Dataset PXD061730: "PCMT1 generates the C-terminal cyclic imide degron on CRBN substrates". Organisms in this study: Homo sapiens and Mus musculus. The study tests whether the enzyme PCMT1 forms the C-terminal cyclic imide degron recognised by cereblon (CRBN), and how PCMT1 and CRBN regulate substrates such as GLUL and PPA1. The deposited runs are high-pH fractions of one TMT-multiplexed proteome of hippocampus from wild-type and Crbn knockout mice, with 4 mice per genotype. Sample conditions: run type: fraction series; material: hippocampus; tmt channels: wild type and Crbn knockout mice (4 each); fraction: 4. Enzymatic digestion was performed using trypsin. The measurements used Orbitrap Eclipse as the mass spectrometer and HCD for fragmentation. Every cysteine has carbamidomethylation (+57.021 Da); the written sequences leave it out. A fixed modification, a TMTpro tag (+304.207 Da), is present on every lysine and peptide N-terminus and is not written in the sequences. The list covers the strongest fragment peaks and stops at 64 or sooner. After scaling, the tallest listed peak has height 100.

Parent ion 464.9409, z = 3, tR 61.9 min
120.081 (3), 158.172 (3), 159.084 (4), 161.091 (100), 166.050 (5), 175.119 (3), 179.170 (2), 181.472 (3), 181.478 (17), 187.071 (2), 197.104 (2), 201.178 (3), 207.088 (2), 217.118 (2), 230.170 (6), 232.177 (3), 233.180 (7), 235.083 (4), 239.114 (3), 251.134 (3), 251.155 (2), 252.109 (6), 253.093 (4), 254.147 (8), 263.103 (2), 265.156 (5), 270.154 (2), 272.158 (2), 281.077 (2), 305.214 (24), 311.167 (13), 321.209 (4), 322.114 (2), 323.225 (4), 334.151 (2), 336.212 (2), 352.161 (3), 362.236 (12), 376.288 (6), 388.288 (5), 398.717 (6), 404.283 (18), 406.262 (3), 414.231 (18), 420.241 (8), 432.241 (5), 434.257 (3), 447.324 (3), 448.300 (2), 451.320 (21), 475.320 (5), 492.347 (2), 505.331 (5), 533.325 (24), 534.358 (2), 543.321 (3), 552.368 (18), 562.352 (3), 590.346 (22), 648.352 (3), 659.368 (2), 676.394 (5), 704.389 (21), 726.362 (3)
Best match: GIDNHTK
Match confidence: 0.98
Mods: only the fixed ones | Formula: C48[13C]14H103N13[15N]4O18 | Share of listed intensity explained: 28% | Bond coverage: 6 of 6 | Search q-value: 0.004 | Observed mass: 1391.801 Da | Order not shown by the fragments: none
Assigned peaks: 305.21 = cleaved tag, 336.21 = y3-H2O(2+), 362.24 = b1, 447.32 = a2, 451.32 = y1, 475.32 = b2, 534.36 = y2-H2O, 552.37 = y2, 562.35 = a3, 590.35 = b3, 676.39 = a4, 704.39 = b4